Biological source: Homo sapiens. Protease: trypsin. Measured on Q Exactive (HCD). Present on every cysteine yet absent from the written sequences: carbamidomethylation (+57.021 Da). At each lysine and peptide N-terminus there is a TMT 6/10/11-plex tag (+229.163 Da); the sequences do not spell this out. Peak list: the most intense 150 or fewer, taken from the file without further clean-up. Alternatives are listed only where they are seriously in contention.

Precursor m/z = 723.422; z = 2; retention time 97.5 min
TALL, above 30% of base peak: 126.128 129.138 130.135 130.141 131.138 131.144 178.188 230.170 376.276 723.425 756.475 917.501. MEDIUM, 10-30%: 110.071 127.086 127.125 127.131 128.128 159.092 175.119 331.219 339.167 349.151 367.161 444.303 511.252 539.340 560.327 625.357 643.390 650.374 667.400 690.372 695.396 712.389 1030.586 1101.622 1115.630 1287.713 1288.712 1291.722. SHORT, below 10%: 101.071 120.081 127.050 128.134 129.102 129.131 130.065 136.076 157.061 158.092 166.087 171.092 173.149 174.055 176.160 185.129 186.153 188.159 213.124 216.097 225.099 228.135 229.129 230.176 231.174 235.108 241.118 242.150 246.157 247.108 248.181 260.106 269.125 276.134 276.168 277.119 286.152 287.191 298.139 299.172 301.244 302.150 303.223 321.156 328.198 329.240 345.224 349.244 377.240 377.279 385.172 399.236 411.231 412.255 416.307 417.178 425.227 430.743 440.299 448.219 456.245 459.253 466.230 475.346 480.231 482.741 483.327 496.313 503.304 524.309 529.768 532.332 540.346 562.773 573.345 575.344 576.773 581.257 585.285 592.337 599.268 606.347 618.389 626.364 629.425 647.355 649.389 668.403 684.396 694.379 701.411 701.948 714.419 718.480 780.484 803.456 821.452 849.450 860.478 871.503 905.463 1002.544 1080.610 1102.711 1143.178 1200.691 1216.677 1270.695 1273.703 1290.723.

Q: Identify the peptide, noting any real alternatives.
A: TLMN[Deamidated]LGGLAVAR, probability 99%

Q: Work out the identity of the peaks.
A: 126.128 (tag reporter) | 127.125 (tag reporter) | 127.131 (tag reporter) | 128.128 (tag reporter) | 128.134 (tag reporter) | 129.131 (tag reporter) | 129.138 (tag reporter) | 130.135 (tag reporter) | 130.141 (tag reporter) | 131.138 (tag reporter) | 131.144 (tag reporter) | 158.092 (y1-NH3) | 175.119 (y1) | 228.135 (int. LGG) | 229.129 (y2-NH3) | 230.170 (whole tag) | 231.174 (whole tag M+1) | 242.150 (int. GLA) | 246.157 (y2) | 299.172 (int. GGLA) | 303.223 (a1) | 328.198 (y3-NH3) | 331.219 (b1) | 345.224 (y3) | 399.236 (y4-NH3) | 416.307 (a2) | 444.303 (b2) | 575.344 (b3) | 643.390 (y7) | 690.372 (b4) | 714.419 (prec-H2O++) | 723.425 (prec++) | 756.475 (y8) | 803.456 (b5) | 860.478 (b6) | 871.503 (y9) | 917.501 (b7) | 1002.544 (y10) | 1030.586 (b8) | 1101.622 (b9) | 1115.630 (y11) | 1200.691 (b10)

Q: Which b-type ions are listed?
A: b1, b2, b3, b4, b5, b6, b7, b8, b9 and b10.

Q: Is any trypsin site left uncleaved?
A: Zero.

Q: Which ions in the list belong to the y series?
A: y1, y2, y3, y7, y8, y9, y10 and y11.